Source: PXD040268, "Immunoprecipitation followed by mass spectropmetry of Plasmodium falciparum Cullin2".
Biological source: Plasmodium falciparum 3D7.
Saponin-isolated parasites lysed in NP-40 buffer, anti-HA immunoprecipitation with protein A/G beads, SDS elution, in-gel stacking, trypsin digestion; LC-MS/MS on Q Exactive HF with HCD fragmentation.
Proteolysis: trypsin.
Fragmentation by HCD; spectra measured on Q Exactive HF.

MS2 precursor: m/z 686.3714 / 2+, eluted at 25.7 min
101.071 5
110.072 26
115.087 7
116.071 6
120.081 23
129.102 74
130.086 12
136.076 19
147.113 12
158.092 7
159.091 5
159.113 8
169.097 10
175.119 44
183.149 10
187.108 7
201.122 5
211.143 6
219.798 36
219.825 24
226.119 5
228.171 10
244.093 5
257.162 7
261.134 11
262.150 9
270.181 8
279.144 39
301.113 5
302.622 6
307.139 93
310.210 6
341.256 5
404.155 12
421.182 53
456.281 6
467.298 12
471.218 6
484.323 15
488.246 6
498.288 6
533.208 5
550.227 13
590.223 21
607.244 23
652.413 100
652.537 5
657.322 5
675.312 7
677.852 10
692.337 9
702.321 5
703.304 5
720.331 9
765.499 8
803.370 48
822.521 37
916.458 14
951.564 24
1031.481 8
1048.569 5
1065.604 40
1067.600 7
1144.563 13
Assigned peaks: 175.119 [y1] | 262.150 [y2] | 488.246 [y4] | 803.370 [y7] | 916.458 [y8] | 1031.481 [y9] | 1144.563 [y10] | 228.171 [b2] | 341.256 [b3] | 456.281 [b4] | 158.092 [y1-NH3] | 471.218 [y4-NH3] | 211.143 [b2-NH3] | 677.852 [p-NH3++]
Match: VKLDIPSMPESR
Match confidence: 0.98
Modifications: none
Share of listed intensity explained: 18%
Bond coverage: 7 of 11
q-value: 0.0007
From protein: Ras-related protein Rab-2 (PF3D7_1231100, Q8I5A9)
Residues: 196-207
Precursor neutral mass: 1370.728 Da